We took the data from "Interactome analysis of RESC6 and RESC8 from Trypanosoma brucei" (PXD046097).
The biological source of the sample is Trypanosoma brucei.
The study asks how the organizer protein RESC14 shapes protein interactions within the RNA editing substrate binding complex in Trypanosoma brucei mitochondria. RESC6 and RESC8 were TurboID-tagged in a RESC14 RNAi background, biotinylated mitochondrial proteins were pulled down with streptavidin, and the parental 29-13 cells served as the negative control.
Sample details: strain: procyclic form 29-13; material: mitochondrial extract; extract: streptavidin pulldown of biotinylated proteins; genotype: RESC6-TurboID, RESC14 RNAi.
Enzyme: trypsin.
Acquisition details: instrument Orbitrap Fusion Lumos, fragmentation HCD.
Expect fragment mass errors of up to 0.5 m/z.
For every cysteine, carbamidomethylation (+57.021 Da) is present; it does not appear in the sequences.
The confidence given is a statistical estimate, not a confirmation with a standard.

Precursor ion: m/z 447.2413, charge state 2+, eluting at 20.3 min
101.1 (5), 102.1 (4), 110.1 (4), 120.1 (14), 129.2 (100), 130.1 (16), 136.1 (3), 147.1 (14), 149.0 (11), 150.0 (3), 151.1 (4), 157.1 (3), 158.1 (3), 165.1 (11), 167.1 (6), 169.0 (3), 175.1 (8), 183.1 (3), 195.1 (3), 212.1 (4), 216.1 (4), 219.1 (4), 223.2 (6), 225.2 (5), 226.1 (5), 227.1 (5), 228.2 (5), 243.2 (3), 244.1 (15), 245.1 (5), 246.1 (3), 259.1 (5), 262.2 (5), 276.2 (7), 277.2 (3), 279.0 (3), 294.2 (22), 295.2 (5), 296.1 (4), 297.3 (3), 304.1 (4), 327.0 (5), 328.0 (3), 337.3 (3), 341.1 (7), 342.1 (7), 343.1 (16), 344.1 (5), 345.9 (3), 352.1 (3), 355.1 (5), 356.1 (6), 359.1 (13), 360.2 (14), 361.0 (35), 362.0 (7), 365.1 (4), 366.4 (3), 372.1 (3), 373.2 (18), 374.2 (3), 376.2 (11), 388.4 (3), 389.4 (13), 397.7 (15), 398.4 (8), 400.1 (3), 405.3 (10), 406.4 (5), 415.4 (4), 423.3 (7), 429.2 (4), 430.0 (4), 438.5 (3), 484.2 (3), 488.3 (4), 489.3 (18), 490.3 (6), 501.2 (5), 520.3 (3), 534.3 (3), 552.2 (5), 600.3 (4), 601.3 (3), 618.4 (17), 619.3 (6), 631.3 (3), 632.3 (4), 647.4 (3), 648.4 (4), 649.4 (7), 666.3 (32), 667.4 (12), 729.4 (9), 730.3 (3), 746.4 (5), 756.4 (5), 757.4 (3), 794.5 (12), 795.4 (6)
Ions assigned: 120.1 immonium F; 129.2 y1-H2O; 147.1 y1; 228.2 b2; 294.2 y2; 342.1 b3; 397.7 y6++; 405.3 y3-H2O; 423.3 y3; 534.3 y4-H2O; 552.2 y4; 600.3 b5; 666.3 y5; 667.4 y5 isotope; 729.4 b6-H2O; 794.5 y6; 795.4 y6 isotope
Peptide matches:
1. VKNEEFK (prob. 99%)
Bonds covered: 6 of 6
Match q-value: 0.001
Taxon: Trypanosoma brucei
Order not shown by the fragments: none